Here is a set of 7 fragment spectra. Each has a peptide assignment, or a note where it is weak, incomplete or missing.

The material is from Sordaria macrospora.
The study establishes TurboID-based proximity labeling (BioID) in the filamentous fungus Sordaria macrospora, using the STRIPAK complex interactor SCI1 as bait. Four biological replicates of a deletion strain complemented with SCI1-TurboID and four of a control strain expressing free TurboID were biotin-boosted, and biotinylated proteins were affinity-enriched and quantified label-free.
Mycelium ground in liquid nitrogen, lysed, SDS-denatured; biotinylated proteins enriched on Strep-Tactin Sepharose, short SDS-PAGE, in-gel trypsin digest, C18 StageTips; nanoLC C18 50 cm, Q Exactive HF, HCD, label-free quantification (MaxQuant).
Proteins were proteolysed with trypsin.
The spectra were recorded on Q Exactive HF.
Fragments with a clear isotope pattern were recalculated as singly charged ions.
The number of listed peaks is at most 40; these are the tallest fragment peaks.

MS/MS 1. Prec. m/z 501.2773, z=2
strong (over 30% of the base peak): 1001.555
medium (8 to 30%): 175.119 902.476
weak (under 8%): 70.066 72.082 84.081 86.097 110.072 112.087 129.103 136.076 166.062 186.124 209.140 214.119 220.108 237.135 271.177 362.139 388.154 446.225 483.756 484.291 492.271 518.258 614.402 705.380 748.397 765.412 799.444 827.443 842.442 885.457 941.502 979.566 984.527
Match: VHELNVIR plus a sodium ion in place of a proton (+21.982 Da), site not determined, 0.90
Protein's organism: Sordaria macrospora | Observed mass: 1000.540 Da
Labelled peaks: y1 at 175.119; y5 at 614.402; y6 at 765.412; y7 at 902.476; b2 at 237.135; b3 at 388.154; b7 at 827.443; y2-NH3 at 271.177; y4-NH3 at 484.291; y6-NH3 at 748.397; y7-NH3 at 885.457; a2 at 209.140; a7 at 799.444; prec-H2O^2 at 492.271; prec at 1001.555; V immonium at 72.082; L/I immonium at 86.097; H immonium at 110.072; R-NH3 immonium at 112.087

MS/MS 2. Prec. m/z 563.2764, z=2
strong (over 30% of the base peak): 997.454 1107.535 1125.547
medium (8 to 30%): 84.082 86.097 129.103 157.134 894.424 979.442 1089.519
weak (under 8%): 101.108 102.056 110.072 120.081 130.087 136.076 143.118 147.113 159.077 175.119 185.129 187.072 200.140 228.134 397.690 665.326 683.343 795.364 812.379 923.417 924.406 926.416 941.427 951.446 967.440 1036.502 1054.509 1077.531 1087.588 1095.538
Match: ALEEVVSGVGK with a calcium ion in place of two protons (+37.947 Da) (unlocalised), 0.40
Observed mass: 1124.538 Da
Labelled peaks: y1 at 147.113; y8 at 812.379; y9 at 941.427; y10 at 1054.509; b2 at 185.129; b10 at 979.442; y1-H2O at 129.103; y1-NH3 at 130.087; y8-NH3 at 795.364; y8-H2O^2 at 397.690; y9-H2O at 923.417; y9-NH3 at 924.406; y10-H2O at 1036.502; a2 at 157.134; a10 at 951.446; prec at 1125.547; K-NH3 immonium at 84.082; L/I immonium at 86.097; K immonium at 101.108; E immonium at 102.056

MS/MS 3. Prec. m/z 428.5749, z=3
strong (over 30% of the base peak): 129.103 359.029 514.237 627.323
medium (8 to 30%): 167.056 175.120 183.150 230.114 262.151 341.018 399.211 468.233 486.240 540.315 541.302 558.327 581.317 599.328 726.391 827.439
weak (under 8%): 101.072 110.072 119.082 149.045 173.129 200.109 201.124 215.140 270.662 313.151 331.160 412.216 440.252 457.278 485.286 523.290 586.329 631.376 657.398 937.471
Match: not identified
Observed mass: 1282.703 Da

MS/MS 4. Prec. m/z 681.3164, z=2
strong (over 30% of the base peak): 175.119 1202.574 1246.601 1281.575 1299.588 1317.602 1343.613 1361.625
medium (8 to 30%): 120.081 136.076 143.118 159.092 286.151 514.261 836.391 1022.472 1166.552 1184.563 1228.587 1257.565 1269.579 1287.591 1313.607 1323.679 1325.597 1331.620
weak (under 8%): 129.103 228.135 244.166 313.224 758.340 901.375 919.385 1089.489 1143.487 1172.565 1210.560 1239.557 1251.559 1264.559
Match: DLLTSYVEVER, carrying a calcium ion in place of two protons (+37.947 Da) at an undetermined site, 0.25
Observed mass: 1360.618 Da
Labelled peaks: y1 at 175.119; y7 at 919.385; y10 at 1246.601; y2-H2O at 286.151; y7-H2O at 901.375; y10-H2O at 1228.587; prec at 1361.625; Y immonium at 136.076

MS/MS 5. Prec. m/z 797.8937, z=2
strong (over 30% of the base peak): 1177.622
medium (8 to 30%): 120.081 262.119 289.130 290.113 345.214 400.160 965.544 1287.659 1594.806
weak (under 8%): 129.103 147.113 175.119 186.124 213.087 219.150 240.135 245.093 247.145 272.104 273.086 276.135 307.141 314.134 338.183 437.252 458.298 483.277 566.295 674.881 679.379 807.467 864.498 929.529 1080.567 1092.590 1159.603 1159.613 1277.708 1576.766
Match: [+27.9949]-NFQPDTGKIEVYR, 0.75
Observed mass: 1593.773 Da
Labelled peaks: y1 at 175.119; y2 at 338.183; y3 at 437.252; y4 at 566.295; y5 at 679.379; y6 at 807.467; y7 at 864.498; y8 at 965.544; y8^2 at 483.277; y9 at 1080.567; y10 at 1177.622; b2 at 290.113; y10-H2O at 1159.613; b2-H2O at 272.104; b2-NH3 at 273.086; b3-H2O at 400.160; a2 at 262.119; internal GK at 186.124; internal PD at 213.087; internal FQ at 276.135; internal PDT at 314.134; F immonium at 120.081

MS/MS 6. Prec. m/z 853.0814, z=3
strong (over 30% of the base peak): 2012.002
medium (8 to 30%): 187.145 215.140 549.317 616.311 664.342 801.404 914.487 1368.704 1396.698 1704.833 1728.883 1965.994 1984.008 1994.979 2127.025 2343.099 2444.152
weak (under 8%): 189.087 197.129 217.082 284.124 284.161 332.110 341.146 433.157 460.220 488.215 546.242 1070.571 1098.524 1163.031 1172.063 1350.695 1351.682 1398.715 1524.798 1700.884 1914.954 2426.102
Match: ITSEDPGEGFK[+27.9949]PSNGVLHDLNFR, 0.65 or ITSEDPGEGFKPS[+27.9949]NGVLHDLNFR, 0.20
Localization is not certain.
Protein's organism: Sordaria macrospora | Observed mass: 2556.222 Da
Labelled peaks under the best match: y4 at 549.317; y5 at 664.342; y6 at 801.404; y7 at 914.487; y9 at 1070.571; y12 at 1368.704; y13 at 1524.798; y15 at 1728.883; y17 at 1914.954; y18 at 2012.002; y19 at 2127.025; y21 at 2343.099; y21^2 at 1172.063; y22 at 2444.152; b2 at 215.140; b5 at 546.242; y12-H2O at 1350.695; y12-NH3 at 1351.682; y18-NH3 at 1994.979; b2-H2O at 197.129; b3-H2O at 284.161; a2 at 187.145; internal TS at 189.087; internal SE at 217.082; internal PGE at 284.124; internal SED at 332.110; internal PGEG at 341.146; internal TSED at 433.157; internal PGEGF at 488.215

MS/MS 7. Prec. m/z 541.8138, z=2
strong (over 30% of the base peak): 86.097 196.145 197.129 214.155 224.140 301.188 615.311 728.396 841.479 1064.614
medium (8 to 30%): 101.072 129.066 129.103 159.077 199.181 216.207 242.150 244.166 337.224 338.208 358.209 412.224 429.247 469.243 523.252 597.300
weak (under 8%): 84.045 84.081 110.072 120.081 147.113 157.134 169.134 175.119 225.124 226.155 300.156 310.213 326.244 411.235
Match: QIILE[+57.0215]QGPK, 0.90
Mods: carbamidomethylation on E5 | Chemical formula: C48H83N13O15 | Intensity explained: 68% | Protein's organism: Sordaria macrospora | Observed mass: 1081.613 Da
Labelled peaks: y1 at 147.113; y2 at 244.166; y3 at 301.188; y4 at 429.247; y5 at 615.311; y6 at 728.396; y7 at 841.479; b2 at 242.150; y1-H2O at 129.103; y2-H2O at 226.155; y4-H2O at 411.235; y4-NH3 at 412.224; y5-H2O at 597.300; b2-H2O at 224.140; b2-NH3 at 225.124; b3-H2O at 337.224; b3-NH3 at 338.208; a1 at 101.072; a2 at 214.155; internal LE[+57.0215] at 300.156; Q-NH3 immonium at 84.045; K-NH3 immonium at 84.081; L/I immonium at 86.097